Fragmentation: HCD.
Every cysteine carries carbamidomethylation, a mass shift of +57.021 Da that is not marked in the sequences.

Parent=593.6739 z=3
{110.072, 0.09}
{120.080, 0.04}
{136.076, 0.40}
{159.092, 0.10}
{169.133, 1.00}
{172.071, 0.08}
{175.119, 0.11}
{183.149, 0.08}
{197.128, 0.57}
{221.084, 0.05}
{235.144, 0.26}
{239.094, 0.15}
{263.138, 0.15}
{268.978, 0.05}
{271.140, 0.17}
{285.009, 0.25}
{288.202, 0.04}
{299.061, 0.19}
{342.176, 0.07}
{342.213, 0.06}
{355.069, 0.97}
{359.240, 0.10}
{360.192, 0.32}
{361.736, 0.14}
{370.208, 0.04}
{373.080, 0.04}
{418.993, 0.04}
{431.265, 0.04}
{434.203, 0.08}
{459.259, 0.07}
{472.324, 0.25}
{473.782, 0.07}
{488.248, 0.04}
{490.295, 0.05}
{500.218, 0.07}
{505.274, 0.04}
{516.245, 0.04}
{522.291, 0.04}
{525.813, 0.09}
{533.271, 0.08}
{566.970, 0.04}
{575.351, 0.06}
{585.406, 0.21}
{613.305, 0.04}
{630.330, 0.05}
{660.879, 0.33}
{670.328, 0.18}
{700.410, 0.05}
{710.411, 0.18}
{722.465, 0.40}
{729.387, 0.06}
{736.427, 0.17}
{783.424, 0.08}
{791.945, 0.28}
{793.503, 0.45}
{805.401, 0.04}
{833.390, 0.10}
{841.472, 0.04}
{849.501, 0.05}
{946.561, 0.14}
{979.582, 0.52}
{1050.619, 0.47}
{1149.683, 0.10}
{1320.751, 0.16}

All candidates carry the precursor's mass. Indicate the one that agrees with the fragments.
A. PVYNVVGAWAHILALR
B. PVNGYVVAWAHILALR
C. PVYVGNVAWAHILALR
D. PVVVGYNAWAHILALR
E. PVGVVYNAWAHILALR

C
Matched b and y ion counts: 18 for A, 19 for B, 24 for C, 16 for D and 16 for E.

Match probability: 99%
Annotation: immonium H 110.07; immonium Y 136.08; immonium W 159.09; a2 169.13; internal GN 172.07; y1 175.12; b2 197.13; internal VY-CO 235.14; internal VY 263.14; internal VGN 271.14; y2 288.20; internal GNVA 342.18; y3-NH3 342.21; y3 359.24; b3 360.19; y6^2+ 361.74; internal VGNV 370.21; a4 431.27; internal YVGN 434.20; b4 459.26; y4 472.32; y8^2+ 490.30; y9^2+ 525.81; y10^2+ 575.35; y5 585.41; b6 630.33; y12^2+ 660.88; y13^2+ 710.41; y6 722.47; b7 729.39; y14-NH3^2+ 783.42; y14^2+ 791.95; y7 793.50; y15^2+ 841.47; y8 979.58; y9 1050.62; y10 1149.68; y12 1320.75